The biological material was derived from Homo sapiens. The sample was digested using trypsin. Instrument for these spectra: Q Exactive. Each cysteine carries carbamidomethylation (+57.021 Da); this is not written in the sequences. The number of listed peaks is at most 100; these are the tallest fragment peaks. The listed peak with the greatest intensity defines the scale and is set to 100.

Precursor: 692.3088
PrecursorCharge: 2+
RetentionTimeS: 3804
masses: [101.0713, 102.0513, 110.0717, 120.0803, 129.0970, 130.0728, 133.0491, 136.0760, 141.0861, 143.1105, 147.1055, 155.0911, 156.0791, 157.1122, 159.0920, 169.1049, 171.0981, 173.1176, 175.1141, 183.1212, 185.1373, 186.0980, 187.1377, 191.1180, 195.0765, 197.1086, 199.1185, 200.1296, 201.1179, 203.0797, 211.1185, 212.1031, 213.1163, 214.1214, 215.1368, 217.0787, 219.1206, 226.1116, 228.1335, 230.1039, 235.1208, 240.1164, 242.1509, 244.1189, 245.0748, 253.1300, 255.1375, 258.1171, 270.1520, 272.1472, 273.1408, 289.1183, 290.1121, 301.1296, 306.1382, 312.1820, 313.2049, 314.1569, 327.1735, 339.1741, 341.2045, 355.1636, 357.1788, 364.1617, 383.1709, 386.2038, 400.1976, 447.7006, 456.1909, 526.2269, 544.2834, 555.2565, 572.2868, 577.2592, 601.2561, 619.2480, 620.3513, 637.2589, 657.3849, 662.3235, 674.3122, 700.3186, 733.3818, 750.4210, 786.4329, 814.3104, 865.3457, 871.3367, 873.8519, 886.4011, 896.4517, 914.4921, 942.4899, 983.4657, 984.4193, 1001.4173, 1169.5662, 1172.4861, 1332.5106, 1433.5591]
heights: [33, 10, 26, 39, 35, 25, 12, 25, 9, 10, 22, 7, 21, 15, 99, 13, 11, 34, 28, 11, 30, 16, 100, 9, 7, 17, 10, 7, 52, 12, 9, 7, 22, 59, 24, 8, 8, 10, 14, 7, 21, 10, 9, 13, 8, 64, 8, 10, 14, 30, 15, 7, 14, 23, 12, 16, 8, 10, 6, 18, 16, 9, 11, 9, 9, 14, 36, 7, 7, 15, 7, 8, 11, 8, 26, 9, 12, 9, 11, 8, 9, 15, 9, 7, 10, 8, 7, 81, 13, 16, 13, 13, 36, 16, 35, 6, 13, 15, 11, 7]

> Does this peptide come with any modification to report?
No modifications to list.

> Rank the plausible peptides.
VNWIGCQGSEPH
ID confidence: firm, 99%

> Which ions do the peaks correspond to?
159.0920 (W immonium); 871.3367 (y8); 253.1300 (y2); 214.1214 (b2); 400.1976 (b3); 984.4193 (y9); 101.0713 (Q immonium); 110.0717 (H immonium); 156.0791 (y1); 235.1208 (y2-H2O); 526.2269 (y5); 637.2589 (y6-NH3); 383.1709 (b3-NH3); 364.1617 (y3-H2O); 814.3104 (y7)